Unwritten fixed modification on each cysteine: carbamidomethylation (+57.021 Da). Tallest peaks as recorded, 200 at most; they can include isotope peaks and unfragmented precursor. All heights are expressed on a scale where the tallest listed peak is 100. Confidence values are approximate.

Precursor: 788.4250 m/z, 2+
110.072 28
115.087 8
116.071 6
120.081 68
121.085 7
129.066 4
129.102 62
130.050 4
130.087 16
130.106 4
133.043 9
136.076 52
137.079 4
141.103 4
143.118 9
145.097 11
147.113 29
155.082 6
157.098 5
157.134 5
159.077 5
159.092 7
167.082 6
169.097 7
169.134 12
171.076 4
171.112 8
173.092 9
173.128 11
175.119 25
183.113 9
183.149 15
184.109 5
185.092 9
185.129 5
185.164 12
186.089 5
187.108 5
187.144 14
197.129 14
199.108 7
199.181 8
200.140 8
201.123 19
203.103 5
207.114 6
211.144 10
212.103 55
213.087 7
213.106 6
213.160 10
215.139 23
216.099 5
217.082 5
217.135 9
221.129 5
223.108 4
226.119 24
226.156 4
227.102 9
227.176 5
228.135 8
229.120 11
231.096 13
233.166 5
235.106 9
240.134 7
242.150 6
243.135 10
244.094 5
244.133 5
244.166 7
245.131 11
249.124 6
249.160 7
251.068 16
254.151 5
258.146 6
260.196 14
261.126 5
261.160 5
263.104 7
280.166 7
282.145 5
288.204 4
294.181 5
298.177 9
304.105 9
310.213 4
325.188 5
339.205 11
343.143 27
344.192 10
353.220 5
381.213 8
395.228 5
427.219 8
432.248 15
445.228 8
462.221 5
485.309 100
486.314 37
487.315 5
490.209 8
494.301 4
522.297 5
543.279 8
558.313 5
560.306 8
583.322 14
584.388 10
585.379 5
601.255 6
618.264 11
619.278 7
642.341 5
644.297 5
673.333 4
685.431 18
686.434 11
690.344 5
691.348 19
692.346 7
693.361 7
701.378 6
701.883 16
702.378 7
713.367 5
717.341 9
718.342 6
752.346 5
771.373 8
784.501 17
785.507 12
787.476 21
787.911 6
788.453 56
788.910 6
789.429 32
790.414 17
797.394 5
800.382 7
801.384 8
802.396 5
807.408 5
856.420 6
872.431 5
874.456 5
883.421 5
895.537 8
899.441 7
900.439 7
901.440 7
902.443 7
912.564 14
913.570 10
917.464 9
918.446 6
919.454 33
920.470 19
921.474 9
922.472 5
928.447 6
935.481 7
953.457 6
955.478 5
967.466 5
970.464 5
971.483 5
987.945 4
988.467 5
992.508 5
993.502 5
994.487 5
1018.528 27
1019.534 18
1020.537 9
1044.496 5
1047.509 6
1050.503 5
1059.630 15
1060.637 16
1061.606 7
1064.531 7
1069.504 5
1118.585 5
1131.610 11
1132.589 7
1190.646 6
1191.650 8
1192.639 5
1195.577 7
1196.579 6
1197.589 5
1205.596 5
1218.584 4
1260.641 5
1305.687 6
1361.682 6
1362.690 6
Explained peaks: y1 +K 147.113, y4 +GVE 432.248, y5 +Q 560.306, y6 +M 691.348, y7 +V 790.414, y8 +E 919.454, y9 +V 1018.528, y10 +L 1131.610, y11 +E 1260.641, y12 +T 1361.682, b2 +LT 215.139, b4 +TE 445.228, b5 +L 558.313, y1-H2O 129.102, y1-NH3 130.087, y2-H2O 258.146, y5-NH3 543.279, y6-H2O 673.333, y8-H2O 901.440, b2-H2O 197.129, b3-H2O 298.177, b4-H2O 427.219, a2 187.144, y1-H2O M+1 130.106, y6 M+1 692.346, y8-H2O M+1 902.443, y9 M+1 1019.534, y9 M+2 1020.537, y12 M+1 1362.690
Suggested sequence: LTTELVEVMQGVEK
Match probability: 90%
Calculated mass: 1574.8226 Da
Mass error: +8.2 ppm
Bond coverage: 10 of 13
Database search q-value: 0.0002
Residues whose order the peaks leave open: L1-T2, G11-E13

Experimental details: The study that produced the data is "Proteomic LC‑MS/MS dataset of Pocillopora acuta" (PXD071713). Organism(s): Pocillopora acuta. Experimental condition: material: whole larvae (pool of 10); time: planula larva. The proteins underwent trypsin digestion. Peptides were fragmented with HCD and the spectra were recorded on Q Exactive HF.